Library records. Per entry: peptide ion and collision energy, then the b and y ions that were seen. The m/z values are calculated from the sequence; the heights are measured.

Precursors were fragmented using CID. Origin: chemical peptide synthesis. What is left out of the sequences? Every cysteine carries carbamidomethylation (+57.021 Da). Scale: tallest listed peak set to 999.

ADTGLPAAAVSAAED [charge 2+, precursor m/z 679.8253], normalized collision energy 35
- 187.071 <1> (b_2)
- 263.087 <31> (y_2)
- 288.119 <14> (b_3)
- 334.124 <36> (y_3)
- 345.140 <18> (b_4)
- 405.162 <51> (y_4)
- 458.225 <636> (b_5)
- 492.194 <273> (y_5)
- 555.277 <181> (b_6)
- 591.262 <322> (y_6)
- 626.314 <135> (b_7)
- 662.299 <553> (y_7)
- 697.352 <255> (b_8)
- 733.336 <83> (y_8)
- 768.389 <329> (b_9)
- 804.373 <37> (y_9)
- 867.457 <367> (b_10)
- 901.426 <999> (y_10)
- 954.489 <94> (b_11)
- 1014.510 <28> (y_11)
- 1025.526 <73> (b_12)
- 1071.532 <23> (y_12)
- 1096.563 <99> (b_13)
- 1172.579 <3> (y_13)
- 1225.606 <29> (b_14)

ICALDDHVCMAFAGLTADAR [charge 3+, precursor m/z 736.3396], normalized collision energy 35
- 246.156 <126> (y_2)
- 267.138 <2> (y_5^2+)
- 274.122 <21> (b_2)
- 345.159 <34> (b_3)
- 352.190 <2> (y_7^2+)
- 361.183 <86> (y_3)
- 387.709 <11> (y_8^2+)
- 413.182 <5> (b_7^2+)
- 432.220 <224> (y_4)
- 458.243 <20> (b_4)
- 461.243 <31> (y_9^2+)
- 462.716 <16> (b_8^2+)
- 533.268 <427> (y_5)
- 542.731 <25> (b_9^2+)
- 562.282 <33> (y_11^2+)
- 573.270 <37> (b_5)
- 608.251 <35> (b_10^2+)
- 642.297 <32> (y_12^2+)
- 643.770 <234> (b_11^2+)
- 646.352 <208> (y_6)
- 688.297 <77> (b_6)
- 691.831 <16> (y_13^2+)
- 703.373 <999> (y_7)
- 717.304 <379> (b_12^2+)
- 752.823 <261> (b_13^2+)
- 774.410 <357> (y_8)
- 781.333 <364> (b_14^2+)
- 817.874 <72> (y_15^2+)
- 825.356 <26> (b_7)
- 837.875 <352> (b_15^2+)
- 875.388 <62> (y_16^2+)
- 888.399 <376> (b_16^2+)
- 921.479 <183> (y_9)
- 923.918 <62> (b_17^2+)
- 924.424 <145> (b_8)
- 967.448 <439> (y_18^2+)
- 981.431 <113> (b_18^2+)
- 992.516 <48> (y_10)
- 1016.950 <18> (b_19^2+)
- 1047.464 <51> (y_19^2+)
- 1084.455 <22> (b_9)
- 1123.556 <14> (y_11)
- 1215.495 <18> (b_10)
- 1283.587 <7> (y_12)
- 1286.533 <54> (b_11)
- 1433.601 <10> (b_12)
- 1504.638 <10> (b_13)
- 1519.714 <1> (y_14)
- 1561.660 <3> (b_14)

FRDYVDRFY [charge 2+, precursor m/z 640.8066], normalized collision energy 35
- 182.081 <7> (y_1)
- 291.637 <2> (b_4^2+)
- 304.177 <141> (b_2)
- 329.150 <66> (y_2)
- 341.171 <6> (b_5^2+)
- 350.177 <3> (y_5^2+)
- 398.685 <6> (b_6^2+)
- 419.204 <299> (b_3)
- 476.735 <488> (b_7^2+)
- 485.251 <970> (y_3)
- 489.222 <3> (y_7^2+)
- 550.270 <102> (b_8^2+)
- 567.272 <49> (y_8^2+)
- 582.267 <64> (b_4)
- 600.278 <120> (y_4)
- 681.336 <141> (b_5)
- 699.346 <139> (y_5)
- 796.362 <999> (b_6)
- 862.409 <454> (y_6)
- 952.464 <4> (b_7)
- 977.436 <346> (y_7)
- 1099.532 <4> (b_8)

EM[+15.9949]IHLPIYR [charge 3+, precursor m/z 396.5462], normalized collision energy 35
- 175.119 <62> (y_1)
- 226.137 <4> (y_3^2+)
- 264.118 <11> (b_4^2+)
- 274.663 <163> (y_4^2+)
- 277.085 <12> (b_2)
- 320.660 <21> (b_5^2+)
- 331.205 <47> (y_5^2+)
- 338.182 <172> (y_2)
- 369.186 <999> (b_6^2+)
- 390.169 <140> (b_3)
- 399.735 <65> (y_6^2+)
- 451.266 <105> (y_3)
- 456.277 <238> (y_7^2+)
- 507.260 <20> (b_8^2+)
- 527.228 <18> (b_4)
- 529.794 <22> (y_8^2+)
- 548.319 <121> (y_4)
- 640.312 <24> (b_5)
- 661.403 <9> (y_5)
- 737.365 <10> (b_6)
- 798.462 <1> (y_6)
- 850.449 <1> (b_7)

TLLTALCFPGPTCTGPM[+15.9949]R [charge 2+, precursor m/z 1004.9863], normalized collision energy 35
- 328.223 <2> (b_3)
- 419.207 <18> (y_3)
- 429.271 <11> (b_4)
- 476.229 <28> (y_4)
- 500.308 <22> (b_5)
- 545.244 <2> (y_10^2+)
- 577.276 <44> (y_5)
- 613.392 <55> (b_6)
- 618.779 <8> (y_11^2+)
- 698.794 <50> (y_12^2+)
- 737.307 <74> (y_6)
- 755.336 <84> (y_13^2+)
- 773.423 <69> (b_7)
- 790.855 <27> (y_14^2+)
- 838.355 <14> (y_7)
- 841.378 <74> (y_15^2+)
- 897.920 <119> (y_16^2+)
- 920.491 <295> (b_8)
- 935.407 <90> (y_8)
- 954.462 <17> (y_17^2+)
- 992.429 <97> (y_9)
- 1017.544 <11> (b_9)
- 1074.565 <38> (b_10)
- 1089.482 <999> (y_10)
- 1236.550 <337> (y_11)
- 1272.666 <44> (b_12)
- 1396.581 <258> (y_12)
- 1432.696 <23> (b_13)
- 1509.665 <100> (y_13)
- 1533.744 <29> (b_14)
- 1580.702 <37> (y_14)
- 1590.766 <20> (b_15)
- 1681.750 <9> (y_15)
- 1834.854 <11> (b_17)

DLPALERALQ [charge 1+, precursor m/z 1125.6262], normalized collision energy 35
- 326.171 <1> (b_3)
- 331.198 <1> (y_3)
- 397.208 <4> (b_4)
- 487.299 <44> (y_4)
- 510.292 <4> (b_5)
- 616.341 <4> (y_5)
- 639.335 <6> (b_6)
- 729.425 <9> (y_6)
- 795.436 <41> (b_7)
- 800.462 <19> (y_7)
- 866.473 <35> (b_8)
- 897.515 <69> (y_8)
- 979.557 <110> (b_9)
- 1010.599 <999> (y_9)